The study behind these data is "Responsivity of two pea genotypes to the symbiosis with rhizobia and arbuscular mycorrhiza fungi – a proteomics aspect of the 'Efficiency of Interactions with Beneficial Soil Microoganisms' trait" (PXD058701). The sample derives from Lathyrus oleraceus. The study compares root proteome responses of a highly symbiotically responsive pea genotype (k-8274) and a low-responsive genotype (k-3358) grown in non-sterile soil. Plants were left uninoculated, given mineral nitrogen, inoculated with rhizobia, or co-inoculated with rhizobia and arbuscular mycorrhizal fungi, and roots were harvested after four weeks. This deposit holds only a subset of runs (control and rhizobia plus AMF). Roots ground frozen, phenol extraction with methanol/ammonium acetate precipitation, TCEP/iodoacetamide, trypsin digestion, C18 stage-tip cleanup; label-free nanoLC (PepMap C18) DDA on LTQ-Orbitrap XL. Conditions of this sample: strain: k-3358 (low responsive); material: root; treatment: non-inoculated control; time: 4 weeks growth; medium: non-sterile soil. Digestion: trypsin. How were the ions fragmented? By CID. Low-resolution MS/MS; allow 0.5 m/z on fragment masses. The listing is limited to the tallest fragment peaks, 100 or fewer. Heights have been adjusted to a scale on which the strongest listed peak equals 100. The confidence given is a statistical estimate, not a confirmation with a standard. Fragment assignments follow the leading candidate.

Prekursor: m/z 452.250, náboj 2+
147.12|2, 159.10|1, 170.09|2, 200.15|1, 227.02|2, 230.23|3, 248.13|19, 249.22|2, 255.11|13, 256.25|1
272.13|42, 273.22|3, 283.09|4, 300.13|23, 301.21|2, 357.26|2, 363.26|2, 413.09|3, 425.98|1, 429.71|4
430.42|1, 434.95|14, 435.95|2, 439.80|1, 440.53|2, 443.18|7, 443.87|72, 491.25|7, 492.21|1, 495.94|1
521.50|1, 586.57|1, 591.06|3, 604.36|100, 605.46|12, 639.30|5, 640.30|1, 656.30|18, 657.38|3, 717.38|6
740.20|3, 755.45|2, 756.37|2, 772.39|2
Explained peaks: [(248.13, "y2"), (363.26, "y3"), (491.25, "y4"), (604.36, "y5"), (717.38, "y6"), (300.13, "b2"), (413.09, "b3"), (656.30, "b5"), (230.23, "y2-H2O"), (283.09, "b2-NH3"), (639.30, "b5-NH3"), (740.20, "b6-NH3"), (272.13, "a2"), (443.18, "prec-H2O^2"), (492.21, "y4+i"), (605.46, "y5+i"), (640.30, "b5-NH3+i"), (657.38, "b5+i")]
Candidates, best first: {"WILQDTK": "confident"}
Calculated mass: 902.4862 Da | Neutral mass: 902.485 Da